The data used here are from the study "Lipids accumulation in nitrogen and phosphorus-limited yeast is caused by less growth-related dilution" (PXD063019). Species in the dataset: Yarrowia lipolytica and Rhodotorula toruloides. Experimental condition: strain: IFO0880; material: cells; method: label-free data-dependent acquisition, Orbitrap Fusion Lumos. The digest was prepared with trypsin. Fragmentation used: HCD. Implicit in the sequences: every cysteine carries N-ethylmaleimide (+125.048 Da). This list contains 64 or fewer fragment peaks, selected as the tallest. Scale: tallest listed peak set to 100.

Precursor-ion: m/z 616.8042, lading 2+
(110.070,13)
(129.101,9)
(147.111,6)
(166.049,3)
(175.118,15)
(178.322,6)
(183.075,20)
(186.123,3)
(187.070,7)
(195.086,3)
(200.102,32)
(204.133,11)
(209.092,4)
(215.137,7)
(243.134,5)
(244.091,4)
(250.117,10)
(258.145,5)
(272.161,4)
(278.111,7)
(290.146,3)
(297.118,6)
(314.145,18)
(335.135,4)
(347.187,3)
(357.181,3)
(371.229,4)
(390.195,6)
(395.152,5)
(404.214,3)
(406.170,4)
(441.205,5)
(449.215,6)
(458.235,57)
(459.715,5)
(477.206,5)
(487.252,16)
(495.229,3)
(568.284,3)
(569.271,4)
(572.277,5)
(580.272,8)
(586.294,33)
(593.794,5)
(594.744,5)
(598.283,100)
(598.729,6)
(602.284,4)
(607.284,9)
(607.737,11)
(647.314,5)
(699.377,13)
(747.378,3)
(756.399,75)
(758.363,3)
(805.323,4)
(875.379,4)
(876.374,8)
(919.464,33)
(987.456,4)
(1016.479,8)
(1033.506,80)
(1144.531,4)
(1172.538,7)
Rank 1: AQNYGIQPADR, 99%
Modifications: none
Formula: C52H81N17O18
Monoisotopic mass: 1231.5945 Da
Bond coverage: 8 of 10
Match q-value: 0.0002
Neutral mass: 1231.594 Da
Interpreted peaks:
(110.070,13) (?)
(129.101,9) (?)
(147.111,6) (?)
(166.049,3) (?)
(175.118,15) (y1)
(178.322,6) (?)
(183.075,20) (b2-NH3)
(186.123,3) (?)
(187.070,7) (int. AD)
(195.086,3) (?)
(200.102,32) (b2)
(204.133,11) (?)
(209.092,4) (?)
(215.137,7) (?)
(243.134,5) (?)
(244.091,4) (?)
(250.117,10) (int. NY-CO)
(258.145,5) (?)
(272.161,4) (?)
(278.111,7) (int. NY)
(290.146,3) (y2)
(297.118,6) (b3-NH3)
(314.145,18) (b3)
(335.135,4) (int. NYG)
(347.187,3) (?)
(357.181,3) (?)
(371.229,4) (?)
(390.195,6) (?)
(395.152,5) (?)
(404.214,3) (?)
(406.170,4) (int. QNY)
(441.205,5) (y4-NH3)
(449.215,6) (a4)
(458.235,57) (y4)
(459.715,5) (?)
(477.206,5) (b4)
(487.252,16) (?)
(495.229,3) (?)
(568.284,3) (y5-H2O)
(569.271,4) (y5-NH3)
(572.277,5) (y10-H2O 2+)
(580.272,8) (?)
(586.294,33) (y5)
(593.794,5) (?)
(594.744,5) (?)
(598.283,100) (?)
(598.729,6) (?)
(602.284,4) (?)
(607.284,9) (?)
(607.737,11) (?)
(647.314,5) (b6)
(699.377,13) (y6)
(747.378,3) (?)
(756.399,75) (y7)
(758.363,3) (?)
(805.323,4) (?)
(875.379,4) (?)
(876.374,8) (?)
(919.464,33) (y8)
(987.456,4) (?)
(1016.479,8) (y9-NH3)
(1033.506,80) (y9)
(1144.531,4) (y10-NH3)
(1172.538,7) (?)